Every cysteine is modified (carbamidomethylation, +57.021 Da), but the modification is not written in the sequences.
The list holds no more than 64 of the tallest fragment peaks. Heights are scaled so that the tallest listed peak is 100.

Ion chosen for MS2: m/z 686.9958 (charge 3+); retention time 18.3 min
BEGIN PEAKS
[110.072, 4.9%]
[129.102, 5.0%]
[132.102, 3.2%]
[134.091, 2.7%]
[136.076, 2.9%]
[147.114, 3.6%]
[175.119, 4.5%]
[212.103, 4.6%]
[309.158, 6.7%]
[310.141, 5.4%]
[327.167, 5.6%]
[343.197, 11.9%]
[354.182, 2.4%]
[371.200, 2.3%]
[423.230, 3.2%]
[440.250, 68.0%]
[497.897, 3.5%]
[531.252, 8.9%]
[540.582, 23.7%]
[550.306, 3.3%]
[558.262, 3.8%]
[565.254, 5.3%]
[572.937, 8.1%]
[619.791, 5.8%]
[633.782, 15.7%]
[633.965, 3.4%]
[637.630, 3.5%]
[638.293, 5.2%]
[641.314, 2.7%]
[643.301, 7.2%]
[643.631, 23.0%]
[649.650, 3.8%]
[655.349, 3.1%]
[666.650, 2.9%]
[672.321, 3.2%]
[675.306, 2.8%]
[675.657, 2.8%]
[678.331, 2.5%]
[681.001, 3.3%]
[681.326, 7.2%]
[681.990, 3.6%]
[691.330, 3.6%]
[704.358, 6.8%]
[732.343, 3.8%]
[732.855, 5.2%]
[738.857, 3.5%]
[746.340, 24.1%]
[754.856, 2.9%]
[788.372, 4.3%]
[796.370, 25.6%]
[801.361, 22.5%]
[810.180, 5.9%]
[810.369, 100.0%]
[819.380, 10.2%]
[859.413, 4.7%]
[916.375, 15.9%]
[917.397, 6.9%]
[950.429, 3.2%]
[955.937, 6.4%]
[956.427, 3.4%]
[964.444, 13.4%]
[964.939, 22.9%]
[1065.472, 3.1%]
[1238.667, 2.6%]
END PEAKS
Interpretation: VRDEWDN[Deamidated]GRHPQQPPNI
P(correct): 98%
Mods: deamidation on N7; Matched intensity: 57%; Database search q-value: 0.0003; Source protein: Vitamin K-dependent protein C (proca, A0A8D3D1Q5); Residues: 427-443
Identified fragments: 132.102: y1 +I, 343.197: y3 +PN, 440.250: y4 +P, 371.200: b3 +VRD, 801.361: b6 +EWD, 916.375: b7 +N[Deamidated], 565.254: b9++ +GR, 633.782: b10++ +H, 746.340: b12++ +PQ, 810.369: b13++ +Q, 964.444: b16++ +PPN, 678.331: y12-H2O++, 354.182: b3-NH3, 955.937: b16-NH3++, 681.326: precursor-NH3+++, 212.103: PN internal, 309.158: PPN internal, 110.072: Imm-H, 964.939: b16++ 13C

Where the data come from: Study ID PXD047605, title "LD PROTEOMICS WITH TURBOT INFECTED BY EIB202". Organism of origin: Scophthalmus maximus. The sample: material: liver lipid droplets; time: 48 hours post-injection; treatment: PBS injection (control). Cleavage enzyme: trypsin. MS/MS on Q Exactive HF, fragmentation by HCD.